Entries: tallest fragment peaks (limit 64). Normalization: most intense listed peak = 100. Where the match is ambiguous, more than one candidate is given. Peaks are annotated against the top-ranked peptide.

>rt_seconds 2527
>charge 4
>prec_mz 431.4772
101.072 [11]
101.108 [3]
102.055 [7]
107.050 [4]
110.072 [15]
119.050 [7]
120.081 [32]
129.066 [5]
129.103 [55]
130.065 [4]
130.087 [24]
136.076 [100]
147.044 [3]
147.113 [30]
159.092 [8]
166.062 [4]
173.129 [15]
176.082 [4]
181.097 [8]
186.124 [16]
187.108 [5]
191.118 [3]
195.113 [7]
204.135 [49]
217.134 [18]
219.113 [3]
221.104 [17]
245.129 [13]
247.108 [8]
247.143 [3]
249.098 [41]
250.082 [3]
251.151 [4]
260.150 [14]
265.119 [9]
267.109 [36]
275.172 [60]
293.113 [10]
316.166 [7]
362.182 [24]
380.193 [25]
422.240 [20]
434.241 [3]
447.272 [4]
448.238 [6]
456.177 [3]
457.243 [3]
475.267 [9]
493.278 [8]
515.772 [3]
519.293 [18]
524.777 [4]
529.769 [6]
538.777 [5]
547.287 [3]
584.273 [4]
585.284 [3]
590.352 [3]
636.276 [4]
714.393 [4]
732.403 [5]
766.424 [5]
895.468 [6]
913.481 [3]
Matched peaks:
- imm. Q, 101.072
- imm. K, 101.108
- a1+, 102.055
- imm. H, 110.072
- imm. F, 120.081
- internal AG, 129.066
- y1-H2O+, 129.103
- y1-NH3+, 130.087
- imm. Y, 136.076
- y1+, 147.113
- y2-H2O+, 186.124
- y2-NH3+, 187.108
- internal FA-CO, 191.118
- y2+, 204.135
- internal PF-CO, 217.134
- internal FA, 219.113
- internal PF, 245.129
- b4++, 247.143
- b2-H2O+, 249.098
- internal HL, 251.151
- y5++, 260.150
- internal YE-CO, 265.119
- b2+, 267.109
- y3+, 275.172
- internal YE, 293.113
- internal PFA, 316.166
- b3-H2O+, 362.182
- b3+, 380.193
- y4+, 422.240
- b7-H2O++, 448.238
- internal YEY, 456.177
- b7++, 457.243
- b4-H2O+, 475.267
- b4+, 493.278
- y5+, 519.293
- b8-H2O++, 529.769
- b8++, 538.777
- internal KYEY, 584.273
- b6-H2O+, 766.424
- b7-H2O+, 895.468
- b7+, 913.481
Best hit: EHLLKYEYQPFAGK
Match confidence: 99%
Precursor error: +1.2 ppm; Matched intensity: 85%; Bond coverage: 10 of 13; Protein match: WD repeat-containing protein 1 (Wdr1, O88342); Position in protein: 91-104; Species: Mus musculus; Residues whose order the peaks leave open: E1-H2, K5-E7

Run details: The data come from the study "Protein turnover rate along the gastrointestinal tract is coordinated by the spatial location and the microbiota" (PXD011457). Source species: Mus musculus. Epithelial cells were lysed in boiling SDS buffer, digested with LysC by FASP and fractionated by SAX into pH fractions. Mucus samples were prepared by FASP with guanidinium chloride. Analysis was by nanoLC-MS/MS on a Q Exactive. Experimental condition: fraction: SAX fraction pH 3. Fragmentation by HCD.